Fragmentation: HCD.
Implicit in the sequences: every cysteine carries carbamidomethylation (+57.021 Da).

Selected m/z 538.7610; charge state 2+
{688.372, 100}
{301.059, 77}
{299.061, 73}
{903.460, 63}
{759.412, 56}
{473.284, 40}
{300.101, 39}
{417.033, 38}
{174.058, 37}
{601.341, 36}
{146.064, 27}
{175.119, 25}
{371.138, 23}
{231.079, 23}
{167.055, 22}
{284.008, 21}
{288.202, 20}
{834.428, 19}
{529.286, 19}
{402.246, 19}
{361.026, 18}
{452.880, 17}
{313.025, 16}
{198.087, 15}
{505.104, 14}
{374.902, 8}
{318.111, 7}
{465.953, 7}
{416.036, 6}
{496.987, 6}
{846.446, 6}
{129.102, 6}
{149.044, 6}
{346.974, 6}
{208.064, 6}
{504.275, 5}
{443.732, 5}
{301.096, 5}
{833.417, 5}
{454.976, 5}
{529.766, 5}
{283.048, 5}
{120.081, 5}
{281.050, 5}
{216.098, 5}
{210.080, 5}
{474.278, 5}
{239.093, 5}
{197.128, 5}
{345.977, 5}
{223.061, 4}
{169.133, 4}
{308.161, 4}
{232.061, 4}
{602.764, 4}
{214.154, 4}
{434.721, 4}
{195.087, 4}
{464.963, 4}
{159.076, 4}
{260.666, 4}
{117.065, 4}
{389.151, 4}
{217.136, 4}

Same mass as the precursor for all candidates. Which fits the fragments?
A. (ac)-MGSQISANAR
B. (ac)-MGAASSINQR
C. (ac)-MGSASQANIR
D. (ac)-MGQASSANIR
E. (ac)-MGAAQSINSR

C fits best. Matched b and y ion counts: 7 for A, 5 for B, 13 for C, 8 for D and 5 for E.

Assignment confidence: 0.99
Marked peaks: a1 (146.064) | int(SA) (159.076) | b1 (174.058) | y1 (175.119) | int(SQ-H2O) (198.087) | int(SQ) (216.098) | b2 (231.079) | y2 (288.202) | b3-H2O (300.101) | b3 (318.111) | b4-H2O (371.138) | b4 (389.151) | y3 (402.246) | y4 (473.284) | y5 (601.341) | y6 (688.372) | y7 (759.412) | y8 (846.446) | y9 (903.460)